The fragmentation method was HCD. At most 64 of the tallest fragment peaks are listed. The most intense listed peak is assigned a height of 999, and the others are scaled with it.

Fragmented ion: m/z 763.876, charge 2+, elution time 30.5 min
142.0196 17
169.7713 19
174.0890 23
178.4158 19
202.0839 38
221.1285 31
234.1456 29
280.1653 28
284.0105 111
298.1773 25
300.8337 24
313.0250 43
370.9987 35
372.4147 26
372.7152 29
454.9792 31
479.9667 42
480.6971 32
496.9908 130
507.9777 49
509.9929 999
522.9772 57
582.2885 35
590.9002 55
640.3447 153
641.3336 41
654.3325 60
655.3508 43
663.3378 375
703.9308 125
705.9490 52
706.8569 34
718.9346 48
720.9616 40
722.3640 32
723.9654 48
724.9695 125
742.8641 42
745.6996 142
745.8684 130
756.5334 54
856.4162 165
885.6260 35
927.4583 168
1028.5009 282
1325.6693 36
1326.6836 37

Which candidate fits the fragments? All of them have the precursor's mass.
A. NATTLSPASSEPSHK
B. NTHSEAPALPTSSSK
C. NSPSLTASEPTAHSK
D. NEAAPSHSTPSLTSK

Choose C, NSPSLTASEPTAHSK. b and y ions matched: 1 for A, 2 for B, 9 for C and 2 for D.

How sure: secure
Fragment ions:
174.0890	a2
202.0839	b2
234.1456	y2
280.1653	internal PSL-H2O
298.1773	internal PSL
582.2885	b6-H2O
640.3447	y6
654.3325	y13-H2O^2+
663.3378	y13^2+
706.8569	y14^2+
856.4162	y8
927.4583	y9
1028.5009	y10
1325.6693	y13
1326.6836	y13 iso1